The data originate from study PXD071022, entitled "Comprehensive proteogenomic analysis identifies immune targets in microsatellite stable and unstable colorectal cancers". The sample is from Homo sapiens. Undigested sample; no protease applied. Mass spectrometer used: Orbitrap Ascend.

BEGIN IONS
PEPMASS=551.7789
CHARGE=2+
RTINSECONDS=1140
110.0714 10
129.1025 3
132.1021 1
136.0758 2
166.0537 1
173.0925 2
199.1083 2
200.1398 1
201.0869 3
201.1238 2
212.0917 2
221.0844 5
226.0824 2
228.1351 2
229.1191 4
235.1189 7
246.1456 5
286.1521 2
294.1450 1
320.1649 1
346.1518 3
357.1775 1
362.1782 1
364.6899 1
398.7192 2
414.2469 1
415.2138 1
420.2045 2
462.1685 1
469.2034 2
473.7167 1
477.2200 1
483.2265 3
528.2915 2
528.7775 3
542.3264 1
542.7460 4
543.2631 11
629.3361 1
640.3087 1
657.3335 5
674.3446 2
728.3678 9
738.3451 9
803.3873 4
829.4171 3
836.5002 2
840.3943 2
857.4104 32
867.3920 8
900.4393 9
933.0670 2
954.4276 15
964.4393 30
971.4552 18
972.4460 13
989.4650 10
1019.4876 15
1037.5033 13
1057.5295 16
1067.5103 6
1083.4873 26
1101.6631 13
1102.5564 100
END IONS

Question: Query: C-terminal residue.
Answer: Residue: leucine or isoleucine (L/I).

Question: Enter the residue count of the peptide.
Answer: Residue count: 9.

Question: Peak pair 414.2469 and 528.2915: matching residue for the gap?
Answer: That is a gap of 114.0446, so it matches asparagine (N) (residue mass 114.0429).

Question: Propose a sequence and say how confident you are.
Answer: REKNEAENL (secure)

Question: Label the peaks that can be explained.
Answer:
- y1+, 132.10
- y2-H2O+, 228.14
- y2-NH3+, 229.12
- y2+, 246.15
- b2+, 286.15
- b5-H2O++, 320.16
- y3-H2O+, 357.18
- b6++, 364.69
- b3+, 414.25
- b7-H2O++, 420.20
- b4+, 528.29
- precursor-NH3++, 543.26
- a5+, 629.34
- b5-NH3+, 640.31
- b5+, 657.33
- b6+, 728.37
- a7+, 829.42
- b7-NH3+, 840.39
- b7+, 857.41
- b8-NH3+, 954.43
- b8+, 971.46
- precursor+, 1102.56

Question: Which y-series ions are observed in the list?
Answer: y1 and y2.